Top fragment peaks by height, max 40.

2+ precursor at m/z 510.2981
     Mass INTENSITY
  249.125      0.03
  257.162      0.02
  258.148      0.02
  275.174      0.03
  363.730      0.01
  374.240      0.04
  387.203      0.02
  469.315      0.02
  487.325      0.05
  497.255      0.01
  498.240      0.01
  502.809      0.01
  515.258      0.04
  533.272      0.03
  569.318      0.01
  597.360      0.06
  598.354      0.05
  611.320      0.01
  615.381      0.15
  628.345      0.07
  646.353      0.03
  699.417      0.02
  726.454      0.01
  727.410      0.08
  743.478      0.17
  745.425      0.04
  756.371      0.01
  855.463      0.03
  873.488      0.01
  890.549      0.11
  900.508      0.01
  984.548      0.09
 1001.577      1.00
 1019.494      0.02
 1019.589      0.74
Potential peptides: {"EFKQLVQK": "confident"}
Modifications: none
Formula: C47H78N12O13
Calculated mass: 1018.5811 Da
Cleavages seen: 7 of 7
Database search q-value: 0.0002
Source protein: Protein S100-A9 (S100A9, P28783)
Location: 36-43
Neutral mass: 1018.582 Da
Order not fixed by the main ion series: none
Fragment matches: 249.125 -> a2 | 257.162 -> y2-H2O | 258.148 -> y2-NH3 | 275.174 -> y2 | 363.730 -> y6-NH3^2 | 374.240 -> y3 | 387.203 -> b3-H2O | 469.315 -> y4-H2O | 487.325 -> y4 | 515.258 -> b4-H2O | 533.272 -> b4 | 598.354 -> y5-NH3 | 615.381 -> y5 | 628.345 -> b5-H2O | 646.353 -> b5 | 726.454 -> y6-NH3 | 727.410 -> b6-H2O | 743.478 -> y6 | 745.425 -> b6 | 855.463 -> b7-H2O | 873.488 -> b7 | 890.549 -> y7 | 1019.589 -> precursor

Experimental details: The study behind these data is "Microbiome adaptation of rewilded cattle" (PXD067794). The biological material was derived from Bos taurus. Sample conditions: material: feces; setting: rewilded free-ranging herd, forest and coastal foraging; extract: microbial cell protein, in-gel tryptic digest. The digestion used trypsin. Instrument = timsTOF Pro.